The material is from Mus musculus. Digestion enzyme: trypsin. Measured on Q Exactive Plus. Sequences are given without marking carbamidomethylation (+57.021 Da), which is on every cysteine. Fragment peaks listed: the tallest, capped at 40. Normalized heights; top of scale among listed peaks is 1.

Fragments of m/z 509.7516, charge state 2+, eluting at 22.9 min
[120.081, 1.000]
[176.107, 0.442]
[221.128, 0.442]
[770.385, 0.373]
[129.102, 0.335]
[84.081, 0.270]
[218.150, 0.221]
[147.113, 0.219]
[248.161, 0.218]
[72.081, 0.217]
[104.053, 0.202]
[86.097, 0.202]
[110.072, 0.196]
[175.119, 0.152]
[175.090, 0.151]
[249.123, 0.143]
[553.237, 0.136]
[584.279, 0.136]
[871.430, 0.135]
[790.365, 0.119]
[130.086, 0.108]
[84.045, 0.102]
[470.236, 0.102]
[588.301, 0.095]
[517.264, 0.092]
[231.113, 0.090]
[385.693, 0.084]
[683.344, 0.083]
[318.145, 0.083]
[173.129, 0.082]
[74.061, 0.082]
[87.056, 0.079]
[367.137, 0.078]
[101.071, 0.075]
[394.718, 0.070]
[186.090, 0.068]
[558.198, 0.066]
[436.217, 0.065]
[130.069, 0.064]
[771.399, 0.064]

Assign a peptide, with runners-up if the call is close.
FTSVNHDAK
P(correct): 99%
Lower-ranked matches: -

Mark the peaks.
[(72.081, "V immonium"), (74.061, "T immonium"), (84.081, "K-NH3 immonium"), (87.056, "N immonium"), (110.072, "H immonium"), (120.081, "F immonium"), (129.102, "y1-H2O"), (130.086, "y1-NH3"), (147.113, "y1"), (218.150, "y2"), (221.128, "a2"), (231.113, "b2-H2O"), (249.123, "b2"), (318.145, "b3-H2O"), (367.137, "NHD internal"), (385.693, "y7++"), (436.217, "y8++"), (470.236, "y4"), (584.279, "y5"), (683.344, "y6"), (770.385, "y7"), (871.430, "y8")]

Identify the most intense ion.
The signal at m/z 120.081 corresponds to F immonium, namely the immonium ion of phenylalanine.

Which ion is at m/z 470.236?
m/z 470.236 = y4; the last 4 residues (HDAK), charge 1+.

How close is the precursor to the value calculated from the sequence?
Error +0.7 ppm vs. calculated m/z 509.7513.